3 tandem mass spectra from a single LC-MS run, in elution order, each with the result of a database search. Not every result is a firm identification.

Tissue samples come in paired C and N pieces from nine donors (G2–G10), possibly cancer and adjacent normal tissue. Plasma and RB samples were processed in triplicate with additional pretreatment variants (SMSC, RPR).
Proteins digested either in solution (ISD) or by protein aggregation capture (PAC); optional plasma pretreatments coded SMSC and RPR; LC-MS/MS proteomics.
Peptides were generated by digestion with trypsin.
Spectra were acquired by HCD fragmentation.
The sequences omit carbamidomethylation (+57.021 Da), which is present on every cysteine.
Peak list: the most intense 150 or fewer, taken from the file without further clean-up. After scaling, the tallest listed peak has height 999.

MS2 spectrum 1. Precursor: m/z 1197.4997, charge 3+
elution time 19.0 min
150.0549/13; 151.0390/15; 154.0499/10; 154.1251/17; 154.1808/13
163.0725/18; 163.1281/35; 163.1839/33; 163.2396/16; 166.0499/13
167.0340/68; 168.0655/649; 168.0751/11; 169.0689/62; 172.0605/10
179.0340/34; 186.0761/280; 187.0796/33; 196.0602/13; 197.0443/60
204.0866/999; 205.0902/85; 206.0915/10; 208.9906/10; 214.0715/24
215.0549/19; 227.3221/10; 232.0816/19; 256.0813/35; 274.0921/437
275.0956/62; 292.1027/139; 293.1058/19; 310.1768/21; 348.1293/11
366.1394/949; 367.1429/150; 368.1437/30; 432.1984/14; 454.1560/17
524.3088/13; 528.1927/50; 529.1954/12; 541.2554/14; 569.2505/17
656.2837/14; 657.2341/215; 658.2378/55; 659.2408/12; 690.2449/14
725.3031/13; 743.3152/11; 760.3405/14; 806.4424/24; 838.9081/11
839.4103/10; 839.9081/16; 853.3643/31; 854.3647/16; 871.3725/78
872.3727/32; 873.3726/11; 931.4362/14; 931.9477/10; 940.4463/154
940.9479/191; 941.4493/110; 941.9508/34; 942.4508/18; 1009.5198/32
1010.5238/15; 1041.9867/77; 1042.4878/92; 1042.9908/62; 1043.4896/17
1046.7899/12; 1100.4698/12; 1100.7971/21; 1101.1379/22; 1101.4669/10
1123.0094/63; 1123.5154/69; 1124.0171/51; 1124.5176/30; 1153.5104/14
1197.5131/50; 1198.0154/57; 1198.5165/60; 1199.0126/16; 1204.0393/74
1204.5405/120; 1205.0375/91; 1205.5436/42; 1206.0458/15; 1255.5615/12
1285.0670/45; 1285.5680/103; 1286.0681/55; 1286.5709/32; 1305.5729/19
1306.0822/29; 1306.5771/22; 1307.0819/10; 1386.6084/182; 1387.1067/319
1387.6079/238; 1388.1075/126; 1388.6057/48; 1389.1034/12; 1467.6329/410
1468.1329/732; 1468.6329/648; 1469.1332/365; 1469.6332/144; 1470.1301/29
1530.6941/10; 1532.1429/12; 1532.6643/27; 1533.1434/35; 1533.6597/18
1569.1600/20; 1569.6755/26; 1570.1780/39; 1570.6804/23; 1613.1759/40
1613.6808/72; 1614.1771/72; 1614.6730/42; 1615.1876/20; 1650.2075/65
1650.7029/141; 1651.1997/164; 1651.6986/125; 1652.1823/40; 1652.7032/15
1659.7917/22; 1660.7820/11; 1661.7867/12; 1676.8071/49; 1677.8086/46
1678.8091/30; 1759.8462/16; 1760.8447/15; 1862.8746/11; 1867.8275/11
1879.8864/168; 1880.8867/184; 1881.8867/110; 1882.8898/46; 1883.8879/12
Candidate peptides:
1. VTACHSSQPN(+1913.68)ATLYK	probable
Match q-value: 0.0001
Measured neutral mass: 3589.477 Da
Order not fixed by the main ion series: V1-H5, P9-A11, T12-L13
Fragment annotation: {"168.0655": "ox HexNAc-2H2O", "169.0689": "ox HexNAc-2H2O 13C", "186.0761": "ox HexNAc-H2O", "187.0796": "ox HexNAc-H2O 13C", "204.0866": "ox HexNAc", "205.0902": "ox HexNAc 13C", "206.0915": "ox HexNAc 13C2", "274.0921": "ox NeuAc-H2O", "275.0956": "ox NeuAc-H2O 13C", "292.1027": "ox NeuAc", "293.1058": "ox NeuAc 13C", "310.1768": "y2", "366.1394": "ox HexHexNAc", "367.1429": "ox HexHexNAc 13C", "368.1437": "ox HexHexNAc 13C2", "524.3088": "y4", "528.1927": "ox Hex2HexNAc", "529.1954": "ox Hex2HexNAc 13C", "541.2554": "a5", "569.2505": "b5", "656.2837": "b6", "657.2341": "ox HexHexNAcNeuAc", "658.2378": "ox HexHexNAcNeuAc 13C", "659.2408": "ox HexHexNAcNeuAc 13C2", "725.3031": "b7-H2O", "743.3152": "b7", "806.4424": "y7", "838.9081": "Y0 2+", "839.4103": "Y0 2+ 13C", "839.9081": "Y0 2+ 13C2", "853.3643": "b8-H2O", "854.3647": "b8-H2O 13C", "871.3725": "b8", "872.3727": "b8 13C", "873.3726": "b8 13C2", "940.4463": "Y1 2+", "940.9479": "Y1 2+ 13C", "941.4493": "Y1 2+ 13C2", "941.9508": "Y1 2+ 13C3", "1041.9867": "Y2 2+", "1042.4878": "Y2 2+ 13C", "1042.9908": "Y2 2+ 13C2", "1043.4896": "Y2 2+ 13C3", "1123.0094": "Y3 2+", "1123.5154": "Y3 2+ 13C", "1124.0171": "Y3 2+ 13C2", "1124.5176": "Y3 2+ 13C3", "1153.5104": "b11", "1204.0393": "Y4 2+", "1204.5405": "Y4 2+ 13C", "1205.0375": "Y4 2+ 13C2", "1205.5436": "Y4 2+ 13C3", "1285.0670": "Y5 2+", "1285.5680": "Y5 2+ 13C", "1286.0681": "Y5 2+ 13C2", "1286.5709": "Y5 2+ 13C3", "1530.6941": "b14", "1676.8071": "Y0", "1677.8086": "Y0 13C", "1678.8091": "Y0 13C2", "1879.8864": "Y1", "1880.8867": "Y1 13C", "1881.8867": "Y1 13C2", "1882.8898": "Y1 13C3"}

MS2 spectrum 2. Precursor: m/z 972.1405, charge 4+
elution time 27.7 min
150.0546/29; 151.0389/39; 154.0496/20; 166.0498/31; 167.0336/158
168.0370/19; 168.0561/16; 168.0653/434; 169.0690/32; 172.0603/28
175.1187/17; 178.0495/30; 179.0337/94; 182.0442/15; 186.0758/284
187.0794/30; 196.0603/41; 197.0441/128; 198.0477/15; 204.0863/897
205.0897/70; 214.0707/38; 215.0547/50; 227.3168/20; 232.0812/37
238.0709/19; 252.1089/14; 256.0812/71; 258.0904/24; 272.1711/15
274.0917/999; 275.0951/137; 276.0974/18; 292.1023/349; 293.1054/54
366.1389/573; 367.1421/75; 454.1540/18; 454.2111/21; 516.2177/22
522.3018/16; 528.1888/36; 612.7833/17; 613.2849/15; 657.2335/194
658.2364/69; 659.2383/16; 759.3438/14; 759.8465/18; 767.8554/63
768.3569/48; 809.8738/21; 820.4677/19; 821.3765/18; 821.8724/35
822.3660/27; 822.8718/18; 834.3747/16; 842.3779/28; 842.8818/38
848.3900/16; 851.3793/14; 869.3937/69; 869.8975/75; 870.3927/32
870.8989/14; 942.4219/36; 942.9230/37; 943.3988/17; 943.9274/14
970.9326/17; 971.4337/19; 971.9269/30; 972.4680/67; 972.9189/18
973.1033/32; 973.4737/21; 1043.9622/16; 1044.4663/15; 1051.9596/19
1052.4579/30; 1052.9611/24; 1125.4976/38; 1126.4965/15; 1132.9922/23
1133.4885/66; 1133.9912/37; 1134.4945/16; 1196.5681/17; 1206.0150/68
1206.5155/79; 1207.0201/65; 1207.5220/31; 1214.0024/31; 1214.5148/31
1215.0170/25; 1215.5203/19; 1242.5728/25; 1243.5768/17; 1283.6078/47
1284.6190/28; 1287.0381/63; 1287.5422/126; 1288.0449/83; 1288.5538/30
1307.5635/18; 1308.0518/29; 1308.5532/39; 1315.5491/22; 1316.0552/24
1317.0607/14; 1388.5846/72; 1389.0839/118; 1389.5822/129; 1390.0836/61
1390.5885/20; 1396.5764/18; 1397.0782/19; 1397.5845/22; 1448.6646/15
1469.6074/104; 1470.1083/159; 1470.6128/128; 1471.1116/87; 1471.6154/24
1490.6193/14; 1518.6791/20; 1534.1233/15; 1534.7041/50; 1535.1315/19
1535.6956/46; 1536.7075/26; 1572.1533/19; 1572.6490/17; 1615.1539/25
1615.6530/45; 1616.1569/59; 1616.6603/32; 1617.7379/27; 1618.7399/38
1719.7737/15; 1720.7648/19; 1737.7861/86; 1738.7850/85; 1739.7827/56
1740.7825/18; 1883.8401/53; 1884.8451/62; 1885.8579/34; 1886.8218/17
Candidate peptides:
1. N(+2350.83)HSCSEGQISIFR	probable
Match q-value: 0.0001
Measured neutral mass: 3884.533 Da
Order not fixed by the main ion series: N1-H2, C4-E6, G7-I9, S10-F12
Fragment annotation: {"168.0653": "ox HexNAc-2H2O", "169.0690": "ox HexNAc-2H2O 13C", "175.1187": "y1", "186.0758": "ox HexNAc-H2O", "187.0794": "ox HexNAc-H2O 13C", "204.0863": "ox HexNAc", "205.0897": "ox HexNAc 13C", "252.1089": "b2", "274.0917": "ox NeuAc-H2O", "275.0951": "ox NeuAc-H2O 13C", "276.0974": "ox NeuAc-H2O 13C2", "292.1023": "ox NeuAc", "293.1054": "ox NeuAc 13C", "366.1389": "ox HexHexNAc", "367.1421": "ox HexHexNAc 13C", "522.3018": "y4", "528.1888": "ox Hex2HexNAc", "657.2335": "ox HexHexNAcNeuAc", "658.2364": "ox HexHexNAcNeuAc 13C", "659.2383": "ox HexHexNAcNeuAc 13C2", "767.8554": "Y0 2+", "768.3569": "Y0 2+ 13C", "820.4677": "y7", "869.3937": "Y1 2+", "869.8975": "Y1 2+ 13C", "870.3927": "Y1 2+ 13C2", "870.8989": "Y1 2+ 13C3", "942.4219": "Y1+Fuc 2+", "942.9230": "Y1+Fuc 2+ 13C", "1043.9622": "Y2+Fuc 2+", "1044.4663": "Y2+Fuc 2+ 13C", "1051.9596": "Y3 2+", "1052.4579": "Y3 2+ 13C", "1052.9611": "Y3 2+ 13C2", "1132.9922": "Y4 2+", "1196.5681": "y10", "1283.6078": "y11", "1284.6190": "y11 13C", "1534.7041": "Y0", "1535.6956": "Y0 13C", "1536.7075": "Y0 13C2", "1737.7861": "Y1", "1738.7850": "Y1 13C", "1739.7827": "Y1 13C2", "1740.7825": "Y1 13C3", "1883.8401": "Y1+Fuc", "1884.8451": "Y1+Fuc 13C", "1885.8579": "Y1+Fuc 13C2"}

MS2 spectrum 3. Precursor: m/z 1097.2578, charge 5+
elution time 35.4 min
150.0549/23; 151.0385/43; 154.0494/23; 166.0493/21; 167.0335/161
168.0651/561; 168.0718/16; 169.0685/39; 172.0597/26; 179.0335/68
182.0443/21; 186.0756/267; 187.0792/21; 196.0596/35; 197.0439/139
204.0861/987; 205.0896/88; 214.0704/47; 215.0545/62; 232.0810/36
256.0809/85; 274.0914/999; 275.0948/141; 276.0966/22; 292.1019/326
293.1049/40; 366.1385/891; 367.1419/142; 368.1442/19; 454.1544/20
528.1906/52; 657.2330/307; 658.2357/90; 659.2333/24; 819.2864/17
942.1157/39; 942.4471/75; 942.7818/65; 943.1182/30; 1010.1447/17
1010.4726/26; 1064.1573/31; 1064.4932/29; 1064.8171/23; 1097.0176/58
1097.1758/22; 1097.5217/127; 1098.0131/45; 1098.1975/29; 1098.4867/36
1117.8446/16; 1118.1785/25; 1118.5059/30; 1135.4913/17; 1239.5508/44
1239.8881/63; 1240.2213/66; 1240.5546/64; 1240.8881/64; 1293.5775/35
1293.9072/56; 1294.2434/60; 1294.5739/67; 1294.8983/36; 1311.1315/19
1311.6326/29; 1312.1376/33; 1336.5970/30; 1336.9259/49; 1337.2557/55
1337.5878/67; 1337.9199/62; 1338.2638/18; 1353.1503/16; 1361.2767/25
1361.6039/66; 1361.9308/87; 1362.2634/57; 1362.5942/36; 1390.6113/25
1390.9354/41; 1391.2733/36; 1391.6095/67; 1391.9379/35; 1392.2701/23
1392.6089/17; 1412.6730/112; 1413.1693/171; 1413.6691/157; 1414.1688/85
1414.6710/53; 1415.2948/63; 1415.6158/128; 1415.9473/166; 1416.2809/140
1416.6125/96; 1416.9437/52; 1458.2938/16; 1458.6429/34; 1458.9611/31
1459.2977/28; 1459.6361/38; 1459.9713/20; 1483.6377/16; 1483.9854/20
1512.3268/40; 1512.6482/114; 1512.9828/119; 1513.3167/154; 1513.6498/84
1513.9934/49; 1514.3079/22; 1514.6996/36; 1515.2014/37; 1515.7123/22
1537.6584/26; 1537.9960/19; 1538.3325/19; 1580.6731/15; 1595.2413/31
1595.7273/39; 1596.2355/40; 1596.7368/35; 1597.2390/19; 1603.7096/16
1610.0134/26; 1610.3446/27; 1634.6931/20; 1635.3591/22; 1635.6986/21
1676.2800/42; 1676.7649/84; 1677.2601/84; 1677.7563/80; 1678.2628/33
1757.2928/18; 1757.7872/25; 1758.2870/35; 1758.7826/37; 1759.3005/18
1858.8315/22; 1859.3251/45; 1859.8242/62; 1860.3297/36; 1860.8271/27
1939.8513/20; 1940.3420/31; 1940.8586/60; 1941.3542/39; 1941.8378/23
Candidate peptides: unidentified
Measured neutral mass: 5481.253 Da